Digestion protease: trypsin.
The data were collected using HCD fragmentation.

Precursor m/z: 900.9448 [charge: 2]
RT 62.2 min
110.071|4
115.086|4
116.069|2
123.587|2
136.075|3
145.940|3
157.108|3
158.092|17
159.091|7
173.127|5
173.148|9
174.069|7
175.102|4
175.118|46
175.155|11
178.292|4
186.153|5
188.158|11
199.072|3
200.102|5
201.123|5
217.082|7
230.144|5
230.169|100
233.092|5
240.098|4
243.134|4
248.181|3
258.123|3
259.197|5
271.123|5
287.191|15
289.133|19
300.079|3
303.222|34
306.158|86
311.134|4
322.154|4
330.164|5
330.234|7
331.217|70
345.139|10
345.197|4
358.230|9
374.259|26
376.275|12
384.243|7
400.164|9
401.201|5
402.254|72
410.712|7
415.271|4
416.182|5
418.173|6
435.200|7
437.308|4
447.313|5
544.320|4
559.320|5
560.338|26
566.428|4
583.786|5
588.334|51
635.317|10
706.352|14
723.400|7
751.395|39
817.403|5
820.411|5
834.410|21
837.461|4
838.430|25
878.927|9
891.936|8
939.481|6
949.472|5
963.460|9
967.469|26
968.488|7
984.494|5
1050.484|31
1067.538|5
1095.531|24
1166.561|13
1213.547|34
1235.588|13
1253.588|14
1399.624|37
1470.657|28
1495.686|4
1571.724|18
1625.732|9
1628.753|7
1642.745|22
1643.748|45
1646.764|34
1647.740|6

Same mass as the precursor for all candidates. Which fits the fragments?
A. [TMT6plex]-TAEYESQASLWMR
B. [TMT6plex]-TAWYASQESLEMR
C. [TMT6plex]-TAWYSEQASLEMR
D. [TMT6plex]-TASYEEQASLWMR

C

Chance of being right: 99%
Annotated peaks:
136.075 imm(Y)
157.108 y1-18
158.092 y1-17
159.091 imm(W)
173.127 internal-SL-28
175.118 y1
199.072 internal-SE-18
200.102 internal-QA
201.123 internal-SL
217.082 internal-SE
230.169 tag ion
243.134 internal-LE
258.123 internal-AW
289.133 y2-17
303.222 a1
306.158 y2
330.164 internal-SLE
331.217 b1
345.139 internal-SEQ
374.259 a2
384.243 b2-18
401.201 internal-ASLE
402.254 b2
418.173 y3-17
435.200 y3
560.338 a3
588.334 b3
635.317 y5
706.352 y6
723.400 a4
751.395 b4
820.411 b5-18
834.410 y7
838.430 b5
891.936 precursor-18^2+
963.460 y8
967.469 b6
1050.484 y9
1067.538 a7
1095.531 b7
1166.561 b8
1213.547 y10
1235.588 b9-18
1253.588 b9
1399.624 y11
1470.657 y12